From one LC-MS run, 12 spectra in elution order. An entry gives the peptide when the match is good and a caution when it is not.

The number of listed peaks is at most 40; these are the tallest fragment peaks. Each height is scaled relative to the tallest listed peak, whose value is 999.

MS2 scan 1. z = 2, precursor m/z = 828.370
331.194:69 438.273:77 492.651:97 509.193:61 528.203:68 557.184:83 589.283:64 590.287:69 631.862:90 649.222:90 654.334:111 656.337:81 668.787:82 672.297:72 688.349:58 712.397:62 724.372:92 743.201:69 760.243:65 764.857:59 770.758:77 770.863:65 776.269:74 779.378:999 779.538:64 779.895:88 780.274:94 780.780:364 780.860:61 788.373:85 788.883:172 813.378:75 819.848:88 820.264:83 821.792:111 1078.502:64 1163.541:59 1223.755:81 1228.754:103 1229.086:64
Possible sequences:
#1 RGISS[+79.9663]SNEGVEEPSK (confidence 35%)
#2 RGIS[+79.9663]SSNEGVEEPSK (confidence 30%)
#3 RGISSS[+79.9663]NEGVEEPSK (confidence 25%)
These differ only in where the modification sits.
Labelled peaks (best match):
| m/z | ion |
|---|---|
| 331.194 | y3 |
| 589.283 | y5 |
| 688.349 | y6 |
| 779.378 | parent-H3PO4 2+ |
| 813.378 | b8-H3PO4 |
| 819.848 | parent-NH3 2+ |

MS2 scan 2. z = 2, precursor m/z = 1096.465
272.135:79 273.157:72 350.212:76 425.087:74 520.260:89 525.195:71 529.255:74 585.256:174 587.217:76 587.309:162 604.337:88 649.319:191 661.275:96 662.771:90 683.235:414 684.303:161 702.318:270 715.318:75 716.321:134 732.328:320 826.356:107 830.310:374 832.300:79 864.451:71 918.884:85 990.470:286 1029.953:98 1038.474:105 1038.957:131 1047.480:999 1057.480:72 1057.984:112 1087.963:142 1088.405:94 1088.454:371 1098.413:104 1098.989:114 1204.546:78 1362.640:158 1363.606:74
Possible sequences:
#1 KSGS[+79.9663]QDFPQC[+57.0215]NTIENTGTK (confidence 45%)
#2 KS[+79.9663]GSQDFPQC[+57.0215]NTIENTGTK (confidence 15%)
These differ only in where the modification sits.
Labelled peaks (best match):
| m/z | ion |
|---|---|
| 273.157 | b3 |
| 585.256 | b6-H3PO4 |
| 649.319 | y6 |
| 683.235 | b6 |
| 732.328 | b7-H3PO4 |
| 830.310 | b7 |
| 1047.480 | parent-H3PO4 2+ |
| 1087.963 | parent-NH3 2+ |
| 1362.640 | y12 |

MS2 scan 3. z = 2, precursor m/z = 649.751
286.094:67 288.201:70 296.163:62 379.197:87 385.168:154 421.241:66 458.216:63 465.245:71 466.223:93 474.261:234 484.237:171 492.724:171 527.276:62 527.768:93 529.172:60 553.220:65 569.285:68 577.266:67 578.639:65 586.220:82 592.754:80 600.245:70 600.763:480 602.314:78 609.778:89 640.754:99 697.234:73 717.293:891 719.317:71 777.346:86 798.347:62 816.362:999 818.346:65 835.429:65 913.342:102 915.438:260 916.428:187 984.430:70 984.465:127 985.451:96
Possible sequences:
#1 SES[+79.9663]VVY[+79.9663]ADIR (confidence 85%)
#2 S[+79.9663]ESVVY[+79.9663]ADIR (confidence 10%)
These differ only in where the modification sits.
Modifications: phosphorylation on S3 and phosphorylation on Y6
Elemental formula: C49H81N13O24P2
Share of listed intensity explained: 66%
Residues whose order the peaks leave open: S1-S3, A7-D8, I9-R10
Labelled peaks (best match):
| m/z | ion |
|---|---|
| 288.201 | y2 |
| 385.168 | b4-H3PO4 |
| 458.216 | y7 2+ |
| 474.261 | y4 |
| 484.237 | b5-H3PO4 |
| 492.724 | y8-H3PO4 2+ |
| 600.763 | parent-H3PO4 2+ |
| 640.754 | parent-H2O 2+ |
| 717.293 | y5 |
| 798.347 | y6-H2O |
| 816.362 | y6 |
| 913.342 | b8-H3PO4 |
| 915.438 | y7 |
| 984.465 | y8-H3PO4 |

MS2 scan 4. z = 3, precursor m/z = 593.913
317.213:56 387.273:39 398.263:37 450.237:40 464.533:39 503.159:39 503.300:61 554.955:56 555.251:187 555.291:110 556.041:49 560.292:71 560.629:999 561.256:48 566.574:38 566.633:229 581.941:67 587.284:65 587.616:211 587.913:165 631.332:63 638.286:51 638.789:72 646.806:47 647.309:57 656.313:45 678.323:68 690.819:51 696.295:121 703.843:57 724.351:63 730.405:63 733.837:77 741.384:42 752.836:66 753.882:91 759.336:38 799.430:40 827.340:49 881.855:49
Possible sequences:
#1 QSSSS[+79.9663]RDDNMFQIGK (confidence 40%)
#2 QSS[+79.9663]SSRDDNMFQIGK (confidence 10%)
#3 QSSS[+79.9663]SRDDNMFQIGK (confidence 5%)
These differ only in where the modification sits.
Labelled peaks (best match):
| m/z | ion |
|---|---|
| 317.213 | y3 |
| 561.256 | parent-H3PO4 3+ |
| 587.913 | parent-H2O 3+ |
| 646.806 | y11-H3PO4 2+ |
| 647.309 | y11-H3PO4 2+ isotope |
| 733.837 | y13-H3PO4 2+ |

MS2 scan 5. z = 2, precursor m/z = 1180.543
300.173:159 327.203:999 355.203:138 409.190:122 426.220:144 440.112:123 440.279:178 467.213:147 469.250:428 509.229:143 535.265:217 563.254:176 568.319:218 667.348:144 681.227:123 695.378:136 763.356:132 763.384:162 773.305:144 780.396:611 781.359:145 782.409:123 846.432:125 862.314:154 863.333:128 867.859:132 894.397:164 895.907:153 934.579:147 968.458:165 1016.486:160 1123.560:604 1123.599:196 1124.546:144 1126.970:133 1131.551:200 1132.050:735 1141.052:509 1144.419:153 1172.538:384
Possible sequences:
#1 NVIIWGNHSS[+79.9663]TQYPDVNHAK (confidence 35%)
#2 NVIIWGNHS[+79.9663]STQYPDVNHAK (confidence 35%)
#3 NVIIWGNHSST[+79.9663]QYPDVNHAK (confidence 20%)
These differ only in where the modification sits.
Labelled peaks (best match):
| m/z | ion |
|---|---|
| 327.203 | b3 |
| 355.203 | y3 |
| 440.279 | b4 |
| 469.250 | y4 |
| 563.254 | int PDVNH |
| 568.319 | y5 |
| 763.384 | y7-NH3 |
| 780.396 | y7 |
| 867.859 | y15 2+ |
| 968.458 | y17-H3PO4 2+ |
| 1131.551 | parent-H3PO4 2+ |

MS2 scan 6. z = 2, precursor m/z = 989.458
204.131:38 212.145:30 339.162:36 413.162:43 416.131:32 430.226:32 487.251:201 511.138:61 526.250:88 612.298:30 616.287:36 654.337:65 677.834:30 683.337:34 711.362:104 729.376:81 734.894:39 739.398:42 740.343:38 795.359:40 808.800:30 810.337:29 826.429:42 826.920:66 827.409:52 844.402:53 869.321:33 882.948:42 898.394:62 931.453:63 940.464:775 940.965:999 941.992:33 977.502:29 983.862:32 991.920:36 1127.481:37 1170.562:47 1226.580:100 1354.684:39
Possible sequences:
#1 VES[+79.9663]DLKGPEVDIEGPEGK (confidence 99%)
Modifications: phosphorylation on S3
Elemental formula: C81H133N20O35P
Share of listed intensity explained: 74%
Residues whose order the peaks leave open: V1-D4, G7-V10, P15-E16, G17-K18
Labelled peaks:
| m/z | ion |
|---|---|
| 204.131 | y2 |
| 413.162 | b4-H3PO4 |
| 430.226 | y4 |
| 487.251 | y5 |
| 511.138 | b4 |
| 526.250 | b5-H3PO4 |
| 616.287 | y6 |
| 654.337 | b6-H3PO4 |
| 677.834 | y13 2+ |
| 711.362 | b7-H3PO4 |
| 729.376 | y7 |
| 844.402 | y8 |
| 940.464 | parent-H3PO4 2+ |
| 940.965 | parent-H3PO4 2+ isotope |
| 1226.580 | y12 |
| 1354.684 | y13 |

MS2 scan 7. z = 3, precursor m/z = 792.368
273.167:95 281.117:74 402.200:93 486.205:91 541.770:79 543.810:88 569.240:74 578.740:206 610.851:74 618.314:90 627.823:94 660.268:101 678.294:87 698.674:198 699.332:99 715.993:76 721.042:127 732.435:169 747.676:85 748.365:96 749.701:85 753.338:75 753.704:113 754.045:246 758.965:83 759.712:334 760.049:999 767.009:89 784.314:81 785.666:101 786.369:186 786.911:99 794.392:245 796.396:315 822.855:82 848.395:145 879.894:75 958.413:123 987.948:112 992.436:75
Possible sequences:
#1 SNSISKS[+79.9663]PGPSS[+79.9663]PKEPLLFSR (confidence 60%)
#2 SNSISKS[+79.9663]PGPS[+79.9663]SPKEPLLFSR (confidence 10%)
#3 SNSIS[+79.9663]KSPGPSS[+79.9663]PKEPLLFSR (confidence 5%)
These differ only in where the modification sits.
Labelled peaks (best match):
| m/z | ion |
|---|---|
| 402.200 | b4 |
| 543.810 | y9 2+ |
| 618.314 | y10-H2O 2+ |
| 732.435 | y6 |
| 759.712 | parent-H3PO4 3+ |
| 784.314 | b7 |
| 786.369 | parent-H2O 3+ |
| 796.396 | y14 2+ |
| 879.894 | y15 2+ |

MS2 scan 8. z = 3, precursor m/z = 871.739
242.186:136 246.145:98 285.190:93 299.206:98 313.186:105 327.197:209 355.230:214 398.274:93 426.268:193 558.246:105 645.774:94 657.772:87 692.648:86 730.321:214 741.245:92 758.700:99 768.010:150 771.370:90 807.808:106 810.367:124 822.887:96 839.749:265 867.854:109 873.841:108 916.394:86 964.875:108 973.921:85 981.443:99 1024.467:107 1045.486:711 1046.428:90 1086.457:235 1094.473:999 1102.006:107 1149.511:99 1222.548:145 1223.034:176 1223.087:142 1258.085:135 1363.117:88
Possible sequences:
#1 VAAALPGMESTQDRS[+79.9663]REDMIDIK (confidence 30%)
#2 VAAALPGMES[+79.9663]TQDRSREDMIDIK (confidence 25%)
#3 VAAALPGMEST[+79.9663]QDRSREDMIDIK (confidence 10%)
These differ only in where the modification sits.
Labelled peaks (best match):
| m/z | ion |
|---|---|
| 242.186 | y2-H2O |
| 285.190 | a4 |
| 313.186 | b4 |
| 398.274 | a5 |
| 426.268 | b5 |
| 1045.486 | y18-H3PO4 2+ |
| 1094.473 | y18 2+ |
| 1102.006 | y19-H3PO4 2+ |

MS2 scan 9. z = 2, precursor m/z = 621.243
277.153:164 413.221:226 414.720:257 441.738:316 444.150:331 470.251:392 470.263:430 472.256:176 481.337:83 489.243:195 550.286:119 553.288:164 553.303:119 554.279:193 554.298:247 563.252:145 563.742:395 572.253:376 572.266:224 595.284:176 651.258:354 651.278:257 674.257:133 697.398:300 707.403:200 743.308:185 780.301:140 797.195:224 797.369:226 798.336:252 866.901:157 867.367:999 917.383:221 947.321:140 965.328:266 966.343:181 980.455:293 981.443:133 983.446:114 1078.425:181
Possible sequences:
#1 YLS[+79.9663]FT[+79.9663]PPEK (confidence 99%)
Modifications: phosphorylation on S3 and phosphorylation on T5
Elemental formula: C52H78N10O21P2
Share of listed intensity explained: 41%
Residues whose order the peaks leave open: E8-K9
Labelled peaks:
| m/z | ion |
|---|---|
| 277.153 | b2 |
| 444.150 | b3 |
| 470.263 | y4 |
| 553.303 | y5-H3PO4 |
| 572.266 | parent-H3PO4 2+ |
| 651.278 | y5 |
| 674.257 | b5-H3PO4 |
| 798.336 | y6 |
| 867.367 | y7-H3PO4 |
| 947.321 | y7-H2O |
| 965.328 | y7 |
| 966.343 | b7 |
| 980.455 | y8-H3PO4 |
| 1078.425 | y8 |

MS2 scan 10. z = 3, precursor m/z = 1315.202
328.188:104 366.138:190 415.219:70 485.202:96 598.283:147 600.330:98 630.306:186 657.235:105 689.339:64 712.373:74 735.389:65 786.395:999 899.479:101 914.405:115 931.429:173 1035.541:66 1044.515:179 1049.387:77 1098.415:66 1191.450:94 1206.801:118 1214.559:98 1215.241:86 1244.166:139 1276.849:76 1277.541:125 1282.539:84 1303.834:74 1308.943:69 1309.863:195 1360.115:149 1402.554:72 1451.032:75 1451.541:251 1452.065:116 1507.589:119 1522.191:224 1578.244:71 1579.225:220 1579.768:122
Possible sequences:
#1 DVISNTSDVIGTC[+57.0215]EAADVAQKVDEDS[+79.9663]AEDTQS[+79.9663]NDGK (confidence 35%)
#2 DVISNTSDVIGTC[+57.0215]EAADVAQKVDEDSAEDT[+79.9663]QS[+79.9663]NDGK (confidence 10%)
#3 DVISNTSDVIGTC[+57.0215]EAADVAQKVDEDS[+79.9663]AEDT[+79.9663]QSNDGK (confidence 10%)
These differ only in where the modification sits.
Labelled peaks (best match):
| m/z | ion |
|---|---|
| 328.188 | b3 |
| 415.219 | b4 |
| 630.306 | b6 |
| 914.405 | b9-NH3 |
| 931.429 | b9 |
| 1044.515 | b10 |
| 1098.415 | y19 2+ |
| 1191.450 | y21 2+ |
| 1276.849 | y35 3+ |
| 1282.539 | parent-H3PO4 3+ |

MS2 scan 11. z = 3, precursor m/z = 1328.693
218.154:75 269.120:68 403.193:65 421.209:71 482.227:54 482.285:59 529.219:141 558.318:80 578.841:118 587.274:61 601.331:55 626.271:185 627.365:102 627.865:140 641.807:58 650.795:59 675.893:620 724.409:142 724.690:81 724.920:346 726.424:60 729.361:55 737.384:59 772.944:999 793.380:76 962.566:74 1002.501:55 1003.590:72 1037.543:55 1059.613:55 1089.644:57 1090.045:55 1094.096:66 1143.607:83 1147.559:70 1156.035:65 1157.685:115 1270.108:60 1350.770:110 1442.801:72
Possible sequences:
#1 ALEQQAST[+79.9663]PPPPPPPPLLPGSSAEPPPPPPPPPLPSVGAK (confidence 25%)
#2 ALEQQAS[+79.9663]TPPPPPPPPLLPGSSAEPPPPPPPPPLPSVGAK (confidence 20%)
#3 ALEQQASTPPPPPPPPLLPGSS[+79.9663]AEPPPPPPPPPLPSVGAK (confidence 5%)
#4 ALEQQASTPPPPPPPPLLPGS[+79.9663]SAEPPPPPPPPPLPSVGAK (confidence 5%)
These differ only in where the modification sits.
Labelled peaks (best match):
| m/z | ion |
|---|---|
| 218.154 | y2 |
| 421.209 | int EPPP |
| 558.318 | y6 |
| 578.841 | y12 2+ |
| 627.365 | y13 2+ |
| 627.865 | y13 2+ isotope |
| 675.893 | y14 2+ |
| 724.409 | y15 2+ |
| 772.944 | y16 2+ |
| 962.566 | y10 |
| 1059.613 | y11 |
| 1350.770 | y14 |

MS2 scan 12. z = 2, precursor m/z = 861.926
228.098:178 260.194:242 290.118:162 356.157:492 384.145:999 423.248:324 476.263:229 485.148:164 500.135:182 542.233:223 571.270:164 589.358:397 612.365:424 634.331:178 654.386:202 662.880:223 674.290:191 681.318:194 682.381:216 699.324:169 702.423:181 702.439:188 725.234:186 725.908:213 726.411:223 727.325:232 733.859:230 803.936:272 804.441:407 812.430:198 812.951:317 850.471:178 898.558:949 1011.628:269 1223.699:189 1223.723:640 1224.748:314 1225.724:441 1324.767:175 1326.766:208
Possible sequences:
#1 SSS[+79.9663]GTPDLPVLLTDLK (confidence 50%)
#2 S[+79.9663]SSGTPDLPVLLTDLK (confidence 15%)
#3 SS[+79.9663]SGTPDLPVLLTDLK (confidence 15%)
#4 SSSGT[+79.9663]PDLPVLLTDLK (confidence 15%)
These differ only in where the modification sits.
Labelled peaks (best match):
| m/z | ion |
|---|---|
| 260.194 | y2 |
| 476.263 | y4 |
| 500.135 | b5 |
| 589.358 | y5 |
| 612.365 | y11 2+ |
| 654.386 | y12-NH3 2+ |
| 662.880 | y12 2+ |
| 702.439 | y6 |
| 725.908 | y14-H3PO4 2+ |
| 726.411 | y14-H3PO4 2+ isotope |
| 727.325 | b8-H3PO4 |
| 812.951 | parent-H3PO4 2+ |
| 898.558 | y8 |
| 1011.628 | y9 |
| 1223.723 | y11 |
| 1324.767 | y12 |

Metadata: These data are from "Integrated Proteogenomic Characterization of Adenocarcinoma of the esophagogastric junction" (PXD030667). The sample is from Homo sapiens. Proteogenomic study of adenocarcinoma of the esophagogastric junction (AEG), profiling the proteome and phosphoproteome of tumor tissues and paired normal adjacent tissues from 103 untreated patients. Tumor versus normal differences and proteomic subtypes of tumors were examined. Proteolysis: trypsin. The spectra were recorded on autoflex.